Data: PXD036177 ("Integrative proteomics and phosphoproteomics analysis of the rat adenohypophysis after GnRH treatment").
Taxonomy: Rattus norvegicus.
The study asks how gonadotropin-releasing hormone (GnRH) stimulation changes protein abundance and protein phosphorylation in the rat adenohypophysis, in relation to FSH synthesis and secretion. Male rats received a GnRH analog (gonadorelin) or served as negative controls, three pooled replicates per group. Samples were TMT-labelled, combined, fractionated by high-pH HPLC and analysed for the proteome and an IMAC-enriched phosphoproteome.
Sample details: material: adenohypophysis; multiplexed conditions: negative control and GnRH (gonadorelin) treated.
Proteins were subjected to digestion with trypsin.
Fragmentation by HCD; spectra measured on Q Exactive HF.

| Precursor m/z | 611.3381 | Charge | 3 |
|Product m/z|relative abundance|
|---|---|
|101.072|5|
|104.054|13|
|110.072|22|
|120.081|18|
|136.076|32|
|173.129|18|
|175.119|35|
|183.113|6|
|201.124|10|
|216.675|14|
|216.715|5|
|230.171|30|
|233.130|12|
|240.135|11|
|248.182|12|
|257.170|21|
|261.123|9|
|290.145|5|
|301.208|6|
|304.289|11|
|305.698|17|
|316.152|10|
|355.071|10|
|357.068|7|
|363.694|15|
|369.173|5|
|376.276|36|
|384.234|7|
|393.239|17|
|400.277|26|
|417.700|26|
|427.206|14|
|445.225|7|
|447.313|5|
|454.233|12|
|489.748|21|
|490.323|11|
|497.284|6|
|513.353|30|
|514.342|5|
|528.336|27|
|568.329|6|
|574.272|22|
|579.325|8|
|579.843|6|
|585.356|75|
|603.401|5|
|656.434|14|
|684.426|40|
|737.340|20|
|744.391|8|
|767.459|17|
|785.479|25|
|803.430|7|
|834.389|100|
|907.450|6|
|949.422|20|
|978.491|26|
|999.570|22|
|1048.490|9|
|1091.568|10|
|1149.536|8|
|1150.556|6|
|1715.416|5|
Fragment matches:
376.276 y1 +K(+229.16)
257.170 y2^2 +H
305.698 y3^2 +P
744.391 b4
907.450 b5 +Y
454.233 b5^2
978.491 b6 +A
489.748 b6^2
1091.568 b7 +L
363.694 b4-H2O^2
445.225 b5-H2O^2
104.054 immonium M
110.072 immonium H
120.081 immonium F
136.076 immonium Y
230.171 tag ion
Peptide call: (+229.16)-HEFTYALMPHK(+229.16) (prob. 0.99)
Monoisotopic mass: 1830.9857 Da
Intensity explained: 27%
Bond coverage: 7 of 10
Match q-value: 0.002
Protein match: Alpha-mannosidase 2C1 (Man2c1, P21139)
Taxon: Rattus norvegicus
Stretches of unproven order: H1-T4
Probably co-isolated: (+229.16)-AVQGVTVDPYFHDR (3+), giving y1 175.119, y2 290.145, b2 400.277, y3 427.206, b3 528.336, y4 574.272, b4 585.356, b5 684.426, y5 737.340, y6 834.389, y7 949.422, b8 999.570, y8 1048.490, y9 1149.536